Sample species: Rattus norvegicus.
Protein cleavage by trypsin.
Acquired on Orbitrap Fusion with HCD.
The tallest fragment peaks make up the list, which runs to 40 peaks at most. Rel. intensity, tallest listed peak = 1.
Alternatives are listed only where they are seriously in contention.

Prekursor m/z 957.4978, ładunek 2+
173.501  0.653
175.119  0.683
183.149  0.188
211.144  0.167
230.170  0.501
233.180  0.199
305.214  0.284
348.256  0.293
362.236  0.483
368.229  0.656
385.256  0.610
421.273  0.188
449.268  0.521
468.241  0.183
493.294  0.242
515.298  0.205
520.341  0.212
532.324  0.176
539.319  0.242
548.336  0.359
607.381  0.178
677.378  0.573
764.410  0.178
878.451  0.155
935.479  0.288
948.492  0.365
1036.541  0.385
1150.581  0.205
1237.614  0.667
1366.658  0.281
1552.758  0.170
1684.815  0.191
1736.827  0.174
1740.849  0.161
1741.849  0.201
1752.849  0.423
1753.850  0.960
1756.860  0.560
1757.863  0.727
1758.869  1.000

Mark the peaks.
175.119 [y1 +R]; 385.256 [y3 +PL]; 532.324 [y4 +F]; 1036.541 [y10]; 1150.581 [y11 +N]; 1237.614 [y12 +S]; 1366.658 [y13 +E]; 1552.758 [y15 +SV]; 362.236 [b1 +[TMTpro]-G]; 449.268 [b2 +S]; 548.336 [b3 +V]; 677.378 [b4 +E]; 764.410 [b5 +S]; 878.451 [b6 +N]; 935.479 [b7 +G]; 368.229 [y3-17]; 515.298 [y4-17]; 421.273 [a2]; 520.341 [a3]; 948.492 [precursor-18(2+)]; 183.149 [PL-28 internal]; 211.144 [PL internal]; 305.214 [cleaved tag]

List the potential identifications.
[TMTpro]-GSVESNGSSTATFPLR (confident, 99%)

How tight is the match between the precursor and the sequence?
The expected m/z is 957.4980, making the error -0.2 ppm.

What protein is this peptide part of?
Neural cell adhesion molecule L1-like protein (Chl1, M0RC17), residues 1208 to 1223.

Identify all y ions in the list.
y1, y3, y4, y10, y11, y12, y13 and y15.